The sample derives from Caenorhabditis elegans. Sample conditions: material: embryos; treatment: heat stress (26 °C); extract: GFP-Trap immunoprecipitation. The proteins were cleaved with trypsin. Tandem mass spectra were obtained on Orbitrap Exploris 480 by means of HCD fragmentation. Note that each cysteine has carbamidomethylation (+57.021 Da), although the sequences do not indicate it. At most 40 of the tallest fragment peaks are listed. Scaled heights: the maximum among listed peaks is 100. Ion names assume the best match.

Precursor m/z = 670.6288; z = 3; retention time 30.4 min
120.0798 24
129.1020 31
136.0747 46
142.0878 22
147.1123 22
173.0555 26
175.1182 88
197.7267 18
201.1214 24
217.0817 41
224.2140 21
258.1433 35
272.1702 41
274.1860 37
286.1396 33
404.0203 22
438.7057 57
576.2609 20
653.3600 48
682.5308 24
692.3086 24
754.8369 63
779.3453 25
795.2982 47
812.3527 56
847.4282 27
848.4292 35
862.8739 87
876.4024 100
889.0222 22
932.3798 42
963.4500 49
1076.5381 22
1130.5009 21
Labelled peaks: y1 at 147.1123; y7 at 795.2982; y8 at 932.3798; y13 2+ at 754.8369; y14 2+ at 812.3527; y15 2+ at 862.8739; b2 at 173.0555; b3 at 286.1396; y1-H2O at 129.1020; a3 at 258.1433; immonium Y at 136.0747
Putative IDs:
1. DGLTDAYDKVHMGNCGEK | fairly confident
Modified residues: only the fixed ones; Chemical formula: C82H128N24O31S2; Cleavages seen: 7 of 17; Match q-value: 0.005; Protein: Acetyl-CoA acetyltransferase homolog, mitochondrial (kat-1, Q22100); Residues: 164-181; Taxon: Caenorhabditis elegans; Precursor neutral mass: 2008.865 Da; Residues the ladder does not order: D1-G2, A6-V10, M12-E17